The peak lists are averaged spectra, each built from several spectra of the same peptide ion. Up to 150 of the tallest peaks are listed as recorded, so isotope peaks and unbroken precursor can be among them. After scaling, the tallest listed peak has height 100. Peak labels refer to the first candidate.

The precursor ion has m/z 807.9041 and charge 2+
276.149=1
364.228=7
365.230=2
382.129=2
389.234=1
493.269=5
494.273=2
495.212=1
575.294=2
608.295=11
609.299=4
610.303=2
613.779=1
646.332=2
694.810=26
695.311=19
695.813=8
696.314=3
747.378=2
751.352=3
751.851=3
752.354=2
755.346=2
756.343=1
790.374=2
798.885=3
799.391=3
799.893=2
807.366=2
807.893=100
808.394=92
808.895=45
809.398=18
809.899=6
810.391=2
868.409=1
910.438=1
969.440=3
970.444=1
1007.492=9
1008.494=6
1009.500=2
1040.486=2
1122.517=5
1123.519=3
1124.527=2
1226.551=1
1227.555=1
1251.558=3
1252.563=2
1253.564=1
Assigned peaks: y2 = 276.149 | b3 = 364.228 | b3 isotope = 365.230 | internal-HED = 382.129 | y3 = 389.234 | b4 = 493.269 | b4 isotope = 494.273 | internal-LHED = 495.212 | y5 = 575.294 | b5 = 608.295 | b5 isotope = 609.299 | b5 2nd isotope = 610.303 | b11²⁺ = 613.779 | y6 = 646.332 | y12²⁺ = 694.810 | y12²⁺ isotope = 695.311 | y12²⁺ 2nd isotope = 695.813 | y12²⁺ 3rd isotope = 696.314 | y7 = 747.378 | y13²⁺ = 751.352 | y13²⁺ isotope = 751.851 | y13²⁺ 2nd isotope = 752.354 | parent-H2O²⁺ = 798.885 | parent-H2O²⁺ isotope = 799.391 | parent-H2O²⁺ 2nd isotope = 799.893 | parent²⁺ = 807.893 | parent²⁺ isotope = 808.394 | parent²⁺ 2nd isotope = 808.895 | parent²⁺ 3rd isotope = 809.398 | b7 = 868.409 | y8 = 910.438 | y9 = 1007.492 | y9 isotope = 1008.494 | y9 2nd isotope = 1009.500 | b9 = 1040.486 | y10 = 1122.517 | y10 isotope = 1123.519 | y10 2nd isotope = 1124.527 | b11 = 1226.551 | b11 isotope = 1227.555 | y11 = 1251.558 | y11 isotope = 1252.563 | y11 2nd isotope = 1253.564
Call: LLHEDPYTAGEIEK, 99%
Mods: none
Calculated monoisotopic mass: 1613.7937 Da
Residues whose order the peaks leave open: G10-E11, E13-K14

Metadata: Sample from Zea mays. For these spectra the fragmentation method was CID.